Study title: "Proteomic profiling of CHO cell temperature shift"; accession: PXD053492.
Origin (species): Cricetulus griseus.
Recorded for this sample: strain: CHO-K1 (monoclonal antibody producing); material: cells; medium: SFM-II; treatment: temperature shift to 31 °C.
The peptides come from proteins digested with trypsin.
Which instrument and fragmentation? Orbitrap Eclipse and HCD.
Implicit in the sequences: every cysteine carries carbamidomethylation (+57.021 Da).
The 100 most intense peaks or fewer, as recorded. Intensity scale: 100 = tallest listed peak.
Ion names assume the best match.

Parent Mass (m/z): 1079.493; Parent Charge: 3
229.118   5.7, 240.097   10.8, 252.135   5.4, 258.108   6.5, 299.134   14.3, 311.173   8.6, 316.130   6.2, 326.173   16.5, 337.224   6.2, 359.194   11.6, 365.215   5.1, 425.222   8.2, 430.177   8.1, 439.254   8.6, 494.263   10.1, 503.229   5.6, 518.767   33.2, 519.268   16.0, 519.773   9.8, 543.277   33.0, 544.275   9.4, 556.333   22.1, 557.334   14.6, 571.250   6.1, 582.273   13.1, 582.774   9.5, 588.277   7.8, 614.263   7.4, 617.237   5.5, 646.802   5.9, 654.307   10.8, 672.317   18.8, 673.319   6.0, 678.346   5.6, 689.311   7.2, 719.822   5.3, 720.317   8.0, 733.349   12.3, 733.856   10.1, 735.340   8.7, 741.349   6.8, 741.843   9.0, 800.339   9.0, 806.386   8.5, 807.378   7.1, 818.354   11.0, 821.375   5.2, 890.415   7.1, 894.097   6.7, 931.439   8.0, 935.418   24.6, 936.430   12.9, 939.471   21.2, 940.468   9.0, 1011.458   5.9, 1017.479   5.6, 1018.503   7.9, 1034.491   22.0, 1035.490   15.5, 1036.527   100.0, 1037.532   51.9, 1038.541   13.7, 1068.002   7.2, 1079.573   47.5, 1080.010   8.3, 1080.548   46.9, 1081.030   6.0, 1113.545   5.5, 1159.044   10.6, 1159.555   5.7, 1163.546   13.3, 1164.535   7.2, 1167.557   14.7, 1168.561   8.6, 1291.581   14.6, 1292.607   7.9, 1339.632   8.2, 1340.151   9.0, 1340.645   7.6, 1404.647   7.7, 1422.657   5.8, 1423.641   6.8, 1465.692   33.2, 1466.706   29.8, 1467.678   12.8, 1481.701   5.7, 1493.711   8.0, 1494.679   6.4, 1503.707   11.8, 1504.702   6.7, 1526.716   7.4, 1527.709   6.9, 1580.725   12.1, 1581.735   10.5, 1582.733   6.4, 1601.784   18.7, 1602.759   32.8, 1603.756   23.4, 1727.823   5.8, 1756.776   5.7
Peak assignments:
1036.53	y10+
1037.53	y10+ iso1
518.77	y10++
1465.69	y14+
543.28	y5+
1466.71	y14+ iso1
935.42	b8+
1034.49	b9+
939.47	y9+
672.32	y6+
519.27	y10++ iso1
1035.49	b9+ iso1
1167.56	y11+
1291.58	b11+
299.13	int. PSN
1038.54	y10+ iso2
1163.55	b10+
936.43	b8+ iso1
733.35	y14++
1580.73	y15+
359.19	y3+
240.10	int. EQ-H2O
654.31	y6-H2O+
1581.74	y15+ iso1
733.86	y14++ iso1
494.26	int. PPGIE
519.77	y10++ iso2
544.28	y5+ iso1
940.47	y9+ iso1
735.34	b6+
311.17	b3+
1168.56	y11+ iso1
806.39	b7+
425.22	b4+
430.18	int. PSNM
1018.50	y10-H2O+
588.28	b5+
258.11	int. EQ
1582.73	y15+ iso2
571.25	b5-NH3+
673.32	y6+ iso1
1727.82	y16+
229.12	int. EV
1017.48	b9-NH3+
252.14	int. PPG
365.22	int. PPGI
Match: NPVNYFAEVEQM(+15.99)AFDPSNMPPGIEPSPDK
Reliability: 90%
Mods: oxidation on M12
Protein: Catalase (Cat, G3GYY6)
Location: 349-377
Protein's organism: Cricetulus griseus
Precursor neutral mass: 3235.457 Da
Stretches of unproven order: N1-V3, M12-A13, P16-N18, P21-I23, P25-S26, P27-K29